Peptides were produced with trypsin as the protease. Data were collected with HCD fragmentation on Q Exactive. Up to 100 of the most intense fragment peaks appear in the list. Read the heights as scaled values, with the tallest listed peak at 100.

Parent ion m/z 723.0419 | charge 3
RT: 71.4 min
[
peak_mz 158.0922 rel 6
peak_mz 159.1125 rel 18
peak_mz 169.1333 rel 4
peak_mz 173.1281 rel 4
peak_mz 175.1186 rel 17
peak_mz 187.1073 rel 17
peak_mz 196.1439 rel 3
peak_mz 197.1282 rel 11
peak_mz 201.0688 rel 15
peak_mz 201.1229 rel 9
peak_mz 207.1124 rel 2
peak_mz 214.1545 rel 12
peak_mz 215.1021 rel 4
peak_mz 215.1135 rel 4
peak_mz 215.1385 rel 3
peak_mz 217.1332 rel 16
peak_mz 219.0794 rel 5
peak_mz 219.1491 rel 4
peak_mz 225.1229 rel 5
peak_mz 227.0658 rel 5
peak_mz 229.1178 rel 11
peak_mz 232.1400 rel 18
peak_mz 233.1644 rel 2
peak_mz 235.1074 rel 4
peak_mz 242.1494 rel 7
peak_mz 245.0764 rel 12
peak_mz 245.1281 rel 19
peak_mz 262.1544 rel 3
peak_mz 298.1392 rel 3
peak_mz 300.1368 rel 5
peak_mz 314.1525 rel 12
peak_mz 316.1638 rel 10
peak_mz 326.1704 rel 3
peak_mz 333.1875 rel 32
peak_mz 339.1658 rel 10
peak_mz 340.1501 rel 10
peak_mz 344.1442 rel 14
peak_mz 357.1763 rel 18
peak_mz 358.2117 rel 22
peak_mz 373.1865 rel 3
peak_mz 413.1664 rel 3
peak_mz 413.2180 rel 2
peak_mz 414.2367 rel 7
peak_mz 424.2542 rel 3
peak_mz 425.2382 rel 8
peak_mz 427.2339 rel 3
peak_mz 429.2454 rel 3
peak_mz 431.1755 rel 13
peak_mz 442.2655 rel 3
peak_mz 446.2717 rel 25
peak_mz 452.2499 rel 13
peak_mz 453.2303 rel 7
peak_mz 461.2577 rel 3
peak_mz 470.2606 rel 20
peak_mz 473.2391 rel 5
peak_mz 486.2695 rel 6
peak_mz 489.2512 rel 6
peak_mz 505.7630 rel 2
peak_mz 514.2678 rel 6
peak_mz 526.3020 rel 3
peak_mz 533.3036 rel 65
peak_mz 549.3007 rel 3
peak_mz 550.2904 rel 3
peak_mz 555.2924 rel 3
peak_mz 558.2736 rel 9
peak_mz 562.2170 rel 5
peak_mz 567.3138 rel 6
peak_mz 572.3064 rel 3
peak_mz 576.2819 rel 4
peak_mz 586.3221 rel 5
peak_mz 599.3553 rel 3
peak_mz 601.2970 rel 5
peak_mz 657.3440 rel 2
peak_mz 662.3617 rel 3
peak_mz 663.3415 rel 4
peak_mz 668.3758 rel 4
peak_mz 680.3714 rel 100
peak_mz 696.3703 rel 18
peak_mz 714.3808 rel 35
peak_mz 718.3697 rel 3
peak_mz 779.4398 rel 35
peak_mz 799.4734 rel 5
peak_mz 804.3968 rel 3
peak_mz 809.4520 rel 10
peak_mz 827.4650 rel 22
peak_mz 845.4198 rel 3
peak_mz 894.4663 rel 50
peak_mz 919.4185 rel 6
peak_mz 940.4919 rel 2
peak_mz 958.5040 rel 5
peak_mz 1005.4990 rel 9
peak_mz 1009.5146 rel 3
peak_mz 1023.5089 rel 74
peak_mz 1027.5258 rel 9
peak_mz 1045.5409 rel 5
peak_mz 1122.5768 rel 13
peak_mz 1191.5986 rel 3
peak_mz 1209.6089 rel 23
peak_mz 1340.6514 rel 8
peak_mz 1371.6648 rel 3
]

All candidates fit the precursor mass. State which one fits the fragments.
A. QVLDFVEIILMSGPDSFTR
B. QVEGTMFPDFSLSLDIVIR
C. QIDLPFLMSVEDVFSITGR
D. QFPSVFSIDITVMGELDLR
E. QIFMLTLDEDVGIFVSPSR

C; QIDLPFLMSVEDVFSITGR. Matched b and y ions by option: 1 for A, 2 for B, 20 for C, 2 for D and 3 for E.

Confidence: secure
Peak annotations: y6 (680.3714), y9 (1023.5089), y5 (533.3036), y8 (894.4663), y7 (779.4398), b6 (714.3808), y3 (333.1875), y4 (446.2717), y11 (1209.6089), int LPF (358.2117), b7 (827.4650), b4 (470.2606), int PF (245.1281), int SV-CO (159.1125), y2 (232.1400), b6-H2O (696.3703), b3 (357.1763), int SV (187.1073), y1 (175.1186), int PF-CO (217.1332), int MS-H2O (201.0688), int VED (344.1442), int SVED (431.1755), y10 (1122.5768), b4-H2O (452.2499), a2 (214.1545), int ED (245.0764), int IT-H2O (197.1282), int ID (229.1178), b3-H2O (339.1658), b3-NH3 (340.1501), b7-H2O (809.4520), y3-NH3 (316.1638), b9-H2O (1027.5258), y9-H2O (1005.4990), int SI (201.1229), y12 (1340.6514), b4-NH3 (453.2303), b2 (242.1494), y1-NH3 (158.0922), int PFLM (489.2512), b5 (567.3138), int DLPF (473.2391), b9 (1045.5409), int ED-H2O (227.0658), b8 (958.5040), b2-NH3 (225.1229), int MS (219.0794), a7 (799.4734), y6-NH3 (663.3415), int SI-CO (173.1281), y2-NH3 (215.1135), int DV (215.1021), int PFLMS (576.2819), int FS (235.1074), y6-H2O (662.3617), b5-NH3 (550.2904), y11-H2O (1191.5986), int IT (215.1385), y13-H2O++ (718.3697), int DLP (326.1704), a4 (442.2655), b5-H2O (549.3007), y4-NH3 (429.2454), b8-H2O (940.4919), int FS-CO (207.1124)